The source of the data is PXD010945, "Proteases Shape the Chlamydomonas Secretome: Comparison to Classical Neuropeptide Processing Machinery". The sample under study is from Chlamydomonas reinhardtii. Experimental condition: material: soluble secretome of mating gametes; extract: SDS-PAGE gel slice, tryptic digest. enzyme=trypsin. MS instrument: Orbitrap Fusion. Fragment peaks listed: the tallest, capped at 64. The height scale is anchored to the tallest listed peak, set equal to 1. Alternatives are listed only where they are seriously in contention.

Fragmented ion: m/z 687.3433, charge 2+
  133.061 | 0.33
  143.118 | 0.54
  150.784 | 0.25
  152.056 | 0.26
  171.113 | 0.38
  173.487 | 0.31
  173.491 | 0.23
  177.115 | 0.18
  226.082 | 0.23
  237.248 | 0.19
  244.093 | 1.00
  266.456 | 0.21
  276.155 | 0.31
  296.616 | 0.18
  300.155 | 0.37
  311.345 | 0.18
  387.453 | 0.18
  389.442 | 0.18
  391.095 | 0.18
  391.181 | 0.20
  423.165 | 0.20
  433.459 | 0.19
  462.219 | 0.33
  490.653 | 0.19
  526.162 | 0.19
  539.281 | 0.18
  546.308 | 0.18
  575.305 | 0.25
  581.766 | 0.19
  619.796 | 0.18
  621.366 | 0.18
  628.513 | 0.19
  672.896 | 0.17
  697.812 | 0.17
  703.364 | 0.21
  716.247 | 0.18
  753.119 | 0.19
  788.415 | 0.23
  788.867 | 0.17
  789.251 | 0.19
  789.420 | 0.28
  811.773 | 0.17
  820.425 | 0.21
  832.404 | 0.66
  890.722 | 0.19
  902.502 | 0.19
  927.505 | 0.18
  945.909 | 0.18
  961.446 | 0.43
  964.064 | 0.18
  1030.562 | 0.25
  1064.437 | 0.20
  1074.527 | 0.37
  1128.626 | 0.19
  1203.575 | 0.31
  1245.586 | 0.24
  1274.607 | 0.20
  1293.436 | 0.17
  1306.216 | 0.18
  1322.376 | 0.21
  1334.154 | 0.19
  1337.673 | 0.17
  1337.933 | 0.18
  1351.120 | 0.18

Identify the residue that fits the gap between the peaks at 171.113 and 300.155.
The two peaks differ by 129.042; this matches glutamate (E), residue mass 129.043.

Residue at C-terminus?
K = lysine.

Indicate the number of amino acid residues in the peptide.
Number of residues: 12.

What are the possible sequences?
VAELEEQLADEK (99%)

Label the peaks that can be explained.
143.118 a2
171.113 b2
276.155 y2
300.155 b3
391.181 y3
462.219 y4
575.305 y5
703.364 y6
832.404 y7
961.446 y8
1074.527 y9
1203.575 y10
1274.607 y11

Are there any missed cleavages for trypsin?
No missed sites.

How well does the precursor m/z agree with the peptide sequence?
The m/z should be 687.3434 in theory, so the error is -0.1 ppm.